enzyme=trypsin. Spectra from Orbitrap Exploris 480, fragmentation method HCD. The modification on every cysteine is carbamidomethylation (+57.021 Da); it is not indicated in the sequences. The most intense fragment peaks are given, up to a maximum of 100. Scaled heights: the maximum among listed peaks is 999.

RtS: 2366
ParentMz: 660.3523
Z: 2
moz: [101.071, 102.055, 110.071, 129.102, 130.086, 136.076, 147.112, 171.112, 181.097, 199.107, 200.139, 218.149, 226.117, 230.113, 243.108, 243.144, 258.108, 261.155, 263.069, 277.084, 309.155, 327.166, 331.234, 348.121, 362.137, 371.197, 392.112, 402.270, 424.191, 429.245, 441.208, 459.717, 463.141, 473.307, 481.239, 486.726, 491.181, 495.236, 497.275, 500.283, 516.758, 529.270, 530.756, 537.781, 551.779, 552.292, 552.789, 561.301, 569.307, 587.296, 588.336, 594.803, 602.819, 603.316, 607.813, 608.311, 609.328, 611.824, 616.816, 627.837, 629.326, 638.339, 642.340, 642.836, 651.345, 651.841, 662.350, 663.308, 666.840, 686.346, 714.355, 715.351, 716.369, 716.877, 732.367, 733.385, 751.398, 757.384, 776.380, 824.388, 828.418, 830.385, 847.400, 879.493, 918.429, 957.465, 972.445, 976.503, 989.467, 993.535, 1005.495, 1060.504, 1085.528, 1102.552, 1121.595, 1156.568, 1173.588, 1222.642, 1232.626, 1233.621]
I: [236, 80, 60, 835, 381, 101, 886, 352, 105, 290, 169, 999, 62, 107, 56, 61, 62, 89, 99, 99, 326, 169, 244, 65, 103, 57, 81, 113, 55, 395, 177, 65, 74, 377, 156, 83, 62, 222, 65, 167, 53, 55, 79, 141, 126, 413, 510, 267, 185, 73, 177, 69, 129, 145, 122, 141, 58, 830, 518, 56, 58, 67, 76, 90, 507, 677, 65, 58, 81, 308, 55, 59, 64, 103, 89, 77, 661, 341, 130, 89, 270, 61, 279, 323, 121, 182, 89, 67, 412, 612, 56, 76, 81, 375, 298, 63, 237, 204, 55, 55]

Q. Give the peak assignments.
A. 147.112 is y1 +K, 218.149 is y2 +A, 331.234 is y3 +L, 402.270 is y4 +A, 473.307 is y5 +A, 588.336 is y6 +D, 751.398 is y7 +Y, 879.493 is y8 +K, 993.535 is y9 +N, 497.275 is y9(2+), 1121.595 is y10 +Q, 561.301 is y10(2+), 1222.642 is y11 +T, 611.824 is y11(2+), 199.107 is b2 +PT, 327.166 is b3 +Q, 441.208 is b4 +N, 569.307 is b5 +K, 732.367 is b6 +Y, 847.400 is b7 +D, 918.429 is b8 +A, 459.717 is b8(2+), 989.467 is b9 +A, 495.236 is b9(2+), 1102.552 is b10 +L, 551.779 is b10(2+), 1173.588 is b11 +A, 587.296 is b11(2+), 129.102 is y1-H2O, 130.086 is y1-NH3, 200.139 is y2-H2O, 733.385 is y7-H2O, 976.503 is y9-NH3, 552.292 is y10-H2O(2+), 552.789 is y10-NH3(2+), 602.819 is y11-H2O(2+), 603.316 is y11-NH3(2+), 181.097 is b2-H2O, 309.155 is b3-H2O, 714.355 is b6-H2O, 972.445 is b9-NH3, 486.726 is b9-NH3(2+), 1085.528 is b10-NH3, 1156.568 is b11-NH3, 171.112 is a2, 651.345 is parent-H2O(2+), 651.841 is parent-NH3(2+), 230.113 is int(TQ), 243.108 is int(QN), 243.144 is int(NK), 258.108 is int(DAA), 101.071 is imm Q, 136.076 is imm Y

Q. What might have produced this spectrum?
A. PTQNKYDAALAK (99%)

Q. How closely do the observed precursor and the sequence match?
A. The calculated m/z is 660.3513, so the error is +1.5 ppm.